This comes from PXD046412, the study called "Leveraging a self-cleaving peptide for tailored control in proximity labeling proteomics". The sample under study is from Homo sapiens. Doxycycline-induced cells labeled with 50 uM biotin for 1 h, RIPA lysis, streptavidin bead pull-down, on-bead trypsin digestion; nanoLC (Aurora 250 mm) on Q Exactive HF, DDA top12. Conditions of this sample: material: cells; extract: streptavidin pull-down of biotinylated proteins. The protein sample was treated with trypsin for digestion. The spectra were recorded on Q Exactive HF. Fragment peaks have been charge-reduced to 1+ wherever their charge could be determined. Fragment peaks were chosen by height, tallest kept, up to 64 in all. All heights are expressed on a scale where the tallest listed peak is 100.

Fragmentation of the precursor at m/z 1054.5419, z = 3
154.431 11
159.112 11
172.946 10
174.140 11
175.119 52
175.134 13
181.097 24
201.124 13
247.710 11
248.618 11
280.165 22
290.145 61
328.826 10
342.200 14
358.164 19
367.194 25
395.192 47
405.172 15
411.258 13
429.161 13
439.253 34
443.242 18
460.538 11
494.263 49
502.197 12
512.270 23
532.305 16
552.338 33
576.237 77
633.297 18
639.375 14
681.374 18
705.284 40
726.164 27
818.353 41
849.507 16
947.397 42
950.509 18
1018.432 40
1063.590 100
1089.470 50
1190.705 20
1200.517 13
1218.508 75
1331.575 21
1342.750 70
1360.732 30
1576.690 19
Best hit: EPSVVPIEVLPTVLLDEIEAAELEGNDDR
P(correct): 90%
Could also be: none in contention
PTMs: none
Precursor error: +0.4 ppm
Bonds covered: 14 of 28
Source protein: Integrator complex subunit 1 (INTS1, Q8N201)
Organism: Homo sapiens
Observed mass: 3160.604 Da
Order not fixed by the main ion series: E1-V5, P6-V9, P11-E17, G25-N26
Assigned peaks:
1063.59 → b10+
576.24 → y5+
1218.51 → y11+
1342.75 → b13-H2O+
290.15 → y2+
175.12 → y1+
1089.47 → y10+
494.26 → b5-H2O+
395.19 → b4-H2O+
947.40 → y8+
818.35 → y7+
705.28 → y6+
1018.43 → y9+
439.25 → int. VPIE
512.27 → b5+
1331.58 → y12+
950.51 → b9+
405.17 → y3+
342.20 → int. IEV
1200.52 → y11-H2O+
411.26 → int. VLPT
502.20 → y4-NH3+